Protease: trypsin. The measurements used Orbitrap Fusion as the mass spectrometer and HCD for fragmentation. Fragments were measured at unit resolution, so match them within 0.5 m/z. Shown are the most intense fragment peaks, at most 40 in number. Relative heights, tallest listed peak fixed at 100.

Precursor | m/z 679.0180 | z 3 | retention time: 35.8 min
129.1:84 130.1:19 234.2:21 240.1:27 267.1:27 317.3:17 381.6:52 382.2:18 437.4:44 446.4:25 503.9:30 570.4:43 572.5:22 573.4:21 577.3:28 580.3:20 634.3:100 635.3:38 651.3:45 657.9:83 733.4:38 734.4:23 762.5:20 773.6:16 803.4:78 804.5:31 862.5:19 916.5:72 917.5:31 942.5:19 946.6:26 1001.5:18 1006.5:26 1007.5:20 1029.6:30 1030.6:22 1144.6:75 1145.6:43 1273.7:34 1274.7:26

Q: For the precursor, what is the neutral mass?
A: The calculation (m/z − 1.00728) × 3 returns 2034.032 Da.

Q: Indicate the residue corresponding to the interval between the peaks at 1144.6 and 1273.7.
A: That is a gap of 129.1, so it matches glutamate (E) (residue mass 129.0).

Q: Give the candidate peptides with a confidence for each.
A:
* [Acetyl]-TSVTRSEIIDEKGPVM[Oxidation]SK - near certain, 99%

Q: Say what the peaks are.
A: 129.1 y1-H2O, 234.2 y2, 446.4 y8^2, 503.9 y9^2, 577.3 y5, 634.3 y6, 635.3 y6 M+1, 762.5 y7, 803.4 b7, 804.5 b7 M+1, 916.5 b8, 917.5 b8 M+1, 946.6 y17^2, 1006.5 y9, 1007.5 y9 M+1, 1029.6 b9, 1030.6 b9 M+1, 1144.6 b10, 1145.6 b10 M+1, 1273.7 b11, 1274.7 b11 M+1

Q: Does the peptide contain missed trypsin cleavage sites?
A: 2 altogether: after R5 and K12.

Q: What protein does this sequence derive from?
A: Kinetochore-associated protein DSN1 homolog (DSN1, Q9H410), residues 2 to 19.

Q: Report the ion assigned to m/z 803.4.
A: That's b7 at m/z 803.4, in other words the first 7 residues (TSVTRSE), charge 1+.